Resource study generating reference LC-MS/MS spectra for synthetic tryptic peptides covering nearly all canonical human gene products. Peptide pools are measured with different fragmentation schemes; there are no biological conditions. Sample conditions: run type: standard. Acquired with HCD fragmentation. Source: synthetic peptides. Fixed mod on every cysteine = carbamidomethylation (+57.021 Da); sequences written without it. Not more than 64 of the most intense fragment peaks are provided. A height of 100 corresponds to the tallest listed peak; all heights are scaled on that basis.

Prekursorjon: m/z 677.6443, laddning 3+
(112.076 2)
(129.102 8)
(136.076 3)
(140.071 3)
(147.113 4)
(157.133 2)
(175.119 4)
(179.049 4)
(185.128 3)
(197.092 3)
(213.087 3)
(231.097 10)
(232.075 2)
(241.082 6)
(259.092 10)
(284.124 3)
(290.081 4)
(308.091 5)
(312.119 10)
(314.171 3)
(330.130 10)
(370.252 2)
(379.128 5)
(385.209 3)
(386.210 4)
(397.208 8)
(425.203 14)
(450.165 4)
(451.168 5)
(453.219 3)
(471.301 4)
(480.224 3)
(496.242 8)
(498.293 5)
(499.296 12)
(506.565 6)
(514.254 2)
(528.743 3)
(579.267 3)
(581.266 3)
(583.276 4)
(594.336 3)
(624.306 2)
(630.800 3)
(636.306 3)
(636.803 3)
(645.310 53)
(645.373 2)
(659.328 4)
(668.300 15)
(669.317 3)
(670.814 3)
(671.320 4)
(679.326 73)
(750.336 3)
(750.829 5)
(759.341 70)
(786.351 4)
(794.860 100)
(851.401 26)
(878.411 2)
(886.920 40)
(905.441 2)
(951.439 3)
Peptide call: EEALACPVCQEHFRER
Probability: 99%
Mods: only the fixed ones
Matched intensity: 68%
Bond coverage: 9 of 15
Order taken from the database: C9-E15
Fragment ions: 794.860 is y12++, 679.326 is y10++, 759.341 is y11++, 886.920 is y14++, 851.401 is y13++, 425.203 is b4-H2O, 259.092 is b2, 330.130 is b3, 312.119 is b3-H2O, 231.097 is a2, 496.242 is b5-H2O, 241.082 is b2-H2O, 750.829 is y11-NH3++, 175.119 is y1, 786.351 is y12-NH3++, 671.320 is y10-NH3++ isotope, 385.209 is internal-EALA, 630.800 is y9++, 670.814 is y10-NH3++, 951.439 is y15++, 314.171 is internal-EAL, 581.266 is y8++, 750.336 is y11-H2O++, 185.128 is internal-AL, 157.133 is internal-AL-CO, 878.411 is y14-NH3++, 514.254 is b5, 232.075 is internal-AC